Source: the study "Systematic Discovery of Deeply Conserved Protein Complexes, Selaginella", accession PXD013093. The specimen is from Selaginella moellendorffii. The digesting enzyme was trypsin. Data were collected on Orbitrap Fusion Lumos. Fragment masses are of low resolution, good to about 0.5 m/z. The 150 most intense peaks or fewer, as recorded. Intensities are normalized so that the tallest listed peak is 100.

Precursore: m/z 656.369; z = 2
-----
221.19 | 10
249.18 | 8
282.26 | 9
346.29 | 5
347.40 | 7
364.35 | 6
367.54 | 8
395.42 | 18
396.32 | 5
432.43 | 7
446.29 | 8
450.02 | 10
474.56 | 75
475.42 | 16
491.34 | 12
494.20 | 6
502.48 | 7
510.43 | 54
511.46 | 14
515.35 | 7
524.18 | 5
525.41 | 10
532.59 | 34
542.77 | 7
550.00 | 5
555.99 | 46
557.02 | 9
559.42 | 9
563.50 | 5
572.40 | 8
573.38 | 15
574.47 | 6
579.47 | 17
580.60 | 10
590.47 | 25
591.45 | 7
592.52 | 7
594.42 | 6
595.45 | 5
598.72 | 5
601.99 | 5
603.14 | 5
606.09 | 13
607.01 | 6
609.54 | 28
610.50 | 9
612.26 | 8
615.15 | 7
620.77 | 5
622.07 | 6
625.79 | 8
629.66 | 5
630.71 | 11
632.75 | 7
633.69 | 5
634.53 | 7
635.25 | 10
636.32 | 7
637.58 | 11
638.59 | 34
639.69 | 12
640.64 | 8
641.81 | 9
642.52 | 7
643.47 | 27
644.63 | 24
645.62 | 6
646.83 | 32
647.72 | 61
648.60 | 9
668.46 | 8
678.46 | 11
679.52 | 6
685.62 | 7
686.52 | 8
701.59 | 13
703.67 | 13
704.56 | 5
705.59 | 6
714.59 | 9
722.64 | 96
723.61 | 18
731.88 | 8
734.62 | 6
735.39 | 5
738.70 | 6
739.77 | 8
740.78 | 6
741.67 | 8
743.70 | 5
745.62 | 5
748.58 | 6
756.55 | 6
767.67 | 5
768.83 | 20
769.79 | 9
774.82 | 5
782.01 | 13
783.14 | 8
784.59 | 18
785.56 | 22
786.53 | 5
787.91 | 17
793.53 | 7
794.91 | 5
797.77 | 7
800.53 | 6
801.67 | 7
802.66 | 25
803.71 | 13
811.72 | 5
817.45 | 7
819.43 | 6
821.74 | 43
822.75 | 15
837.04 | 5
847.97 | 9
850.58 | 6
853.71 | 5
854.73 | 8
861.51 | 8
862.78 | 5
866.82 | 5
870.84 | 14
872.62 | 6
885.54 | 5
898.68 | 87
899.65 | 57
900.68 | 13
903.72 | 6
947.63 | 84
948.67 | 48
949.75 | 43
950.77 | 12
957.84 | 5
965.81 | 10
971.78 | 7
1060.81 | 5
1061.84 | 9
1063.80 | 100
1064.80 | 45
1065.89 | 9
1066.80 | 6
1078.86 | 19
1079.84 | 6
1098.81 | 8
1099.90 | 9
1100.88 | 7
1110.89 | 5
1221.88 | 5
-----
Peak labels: {"347.40": "y3 +ISK", "510.43": "y4 +Y", "609.54": "y5 +V", "722.64": "y6 +L", "821.74": "y7 +V", "949.75": "y8 +Q", "1063.80": "y9 +N", "532.59": "y9(2+)", "606.09": "y10(2+) +F", "249.18": "b2 +TF", "491.34": "b4 +NQ", "590.47": "b5 +V", "703.67": "b6 +L", "802.66": "b7 +V", "965.81": "b8 +Y", "1078.86": "b9 +I", "705.59": "y6-NH3", "346.29": "b3-NH3", "572.40": "b5-H2O", "573.38": "b5-NH3", "685.62": "b6-H2O", "686.52": "b6-NH3", "784.59": "b7-H2O", "785.56": "b7-NH3", "947.63": "b8-H2O", "1060.81": "b9-H2O", "647.72": "precursor-H2O(2+)", "511.46": "y4 iso1", "574.47": "b5-NH3 iso1", "610.50": "y5 iso1", "723.61": "y6 iso1", "786.53": "b7-NH3 iso1", "822.75": "y7 iso1", "948.67": "b8-H2O iso1", "950.77": "y8 iso1", "1064.80": "y9 iso1", "1079.84": "b9 iso1"}
Best hit: TFNQVLVYISK 0.99
Mods: none; Matched intensity: 44%; Protein: Eukaryotic translation initiation factor 3 subunit L (SELMODRAFT_146079, D8RD49); Neutral mass: 1310.723 Da